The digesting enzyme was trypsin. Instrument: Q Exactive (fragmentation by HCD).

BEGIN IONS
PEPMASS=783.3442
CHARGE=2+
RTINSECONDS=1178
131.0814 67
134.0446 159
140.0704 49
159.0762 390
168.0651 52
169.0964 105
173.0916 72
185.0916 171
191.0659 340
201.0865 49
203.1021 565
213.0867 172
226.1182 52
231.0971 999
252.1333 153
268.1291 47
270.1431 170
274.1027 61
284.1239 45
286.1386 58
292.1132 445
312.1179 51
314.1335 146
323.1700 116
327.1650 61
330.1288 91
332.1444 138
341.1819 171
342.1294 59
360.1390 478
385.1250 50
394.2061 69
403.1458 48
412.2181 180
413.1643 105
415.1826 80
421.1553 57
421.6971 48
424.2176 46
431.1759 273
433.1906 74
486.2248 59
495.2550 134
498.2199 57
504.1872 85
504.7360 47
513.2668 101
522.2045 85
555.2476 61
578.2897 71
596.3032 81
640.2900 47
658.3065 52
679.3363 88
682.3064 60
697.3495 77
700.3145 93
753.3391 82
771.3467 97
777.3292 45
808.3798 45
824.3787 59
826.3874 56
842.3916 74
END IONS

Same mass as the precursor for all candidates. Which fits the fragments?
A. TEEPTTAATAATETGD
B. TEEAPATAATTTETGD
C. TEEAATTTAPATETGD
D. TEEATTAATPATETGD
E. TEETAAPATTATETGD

Selected: B, TEEAPATAATTTETGD. A count of matched b and y ions gives 7 for A, 11 for B, 8 for C, 8 for D and 9 for E.

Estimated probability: 99%
Ions assigned: 131.0814 = int TG-CO; 134.0446 = y_1; 159.0762 = int TG; 169.0964 = int AP; 173.0916 = int AT; 191.0659 = y_2; 201.0865 = int EA; 203.1021 = a_2; 213.0867 = b_2-H2O; 231.0971 = b_2; 252.1333 = int PAT-H2O; 270.1431 = int PAT; 274.1027 = y_3-H2O; 292.1132 = y_3; 312.1179 = int EEA-H2O; 330.1288 = int EEA; 332.1444 = a_3; 341.1819 = int APAT; 342.1294 = b_3-H2O; 360.1390 = b_3; 403.1458 = y_4-H2O; 412.2181 = int PATAA; 413.1643 = b_4-H2O; 421.1553 = y_4; 431.1759 = b_4; 433.1906 = int TTTE; 504.1872 = y_5-H2O; 513.2668 = int PATAAT; 522.2045 = y_5; 682.3064 = b_7-H2O; 700.3145 = b_7; 753.3391 = b_8-H2O; 771.3467 = b_8; 777.3292 = y_8-H2O; 824.3787 = b_9-H2O; 842.3916 = b_9